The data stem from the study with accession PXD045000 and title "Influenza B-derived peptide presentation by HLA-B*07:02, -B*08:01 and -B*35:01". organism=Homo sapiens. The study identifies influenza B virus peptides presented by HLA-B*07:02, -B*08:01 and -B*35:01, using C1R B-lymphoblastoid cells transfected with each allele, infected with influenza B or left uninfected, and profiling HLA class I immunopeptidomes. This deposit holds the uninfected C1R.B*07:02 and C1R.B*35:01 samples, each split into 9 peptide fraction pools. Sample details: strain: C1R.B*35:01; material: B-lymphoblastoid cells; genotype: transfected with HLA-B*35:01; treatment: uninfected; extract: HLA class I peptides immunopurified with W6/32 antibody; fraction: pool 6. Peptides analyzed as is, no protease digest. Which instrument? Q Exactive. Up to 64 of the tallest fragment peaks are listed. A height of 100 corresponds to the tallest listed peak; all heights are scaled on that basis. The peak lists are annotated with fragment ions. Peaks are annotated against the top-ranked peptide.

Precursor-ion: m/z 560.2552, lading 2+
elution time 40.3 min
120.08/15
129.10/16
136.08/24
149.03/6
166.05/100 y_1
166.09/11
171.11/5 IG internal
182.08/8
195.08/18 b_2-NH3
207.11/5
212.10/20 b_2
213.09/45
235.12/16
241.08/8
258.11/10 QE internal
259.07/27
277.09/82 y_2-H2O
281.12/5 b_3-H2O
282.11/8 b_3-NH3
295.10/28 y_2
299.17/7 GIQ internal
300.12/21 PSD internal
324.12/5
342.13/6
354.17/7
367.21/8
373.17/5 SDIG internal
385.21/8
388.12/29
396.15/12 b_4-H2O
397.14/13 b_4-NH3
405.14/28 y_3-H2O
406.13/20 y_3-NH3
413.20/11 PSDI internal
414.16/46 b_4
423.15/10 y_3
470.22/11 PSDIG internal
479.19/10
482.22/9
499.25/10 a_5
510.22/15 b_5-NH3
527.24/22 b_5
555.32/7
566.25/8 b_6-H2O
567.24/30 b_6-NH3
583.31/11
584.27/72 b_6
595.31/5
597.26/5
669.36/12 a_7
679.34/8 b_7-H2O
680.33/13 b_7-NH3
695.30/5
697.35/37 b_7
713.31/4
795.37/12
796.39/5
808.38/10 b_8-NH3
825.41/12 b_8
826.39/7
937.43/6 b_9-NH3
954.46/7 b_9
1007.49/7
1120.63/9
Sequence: NPSDIGIQEM(ox)
Chance of being right: 0.99
Lower-ranked matches: none in contention
Modified residues: oxidation on M10
Calculated mass: 1118.4914 Da
Error: +4.0 ppm
Explained intensity: 68%
Cleavages seen: 7 of 9
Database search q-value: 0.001
Protein: Actin-related protein 6 (ACTR6, Q9GZN1)
Neutral mass: 1118.496 Da
Order taken from the database: N1-P2, S3-D4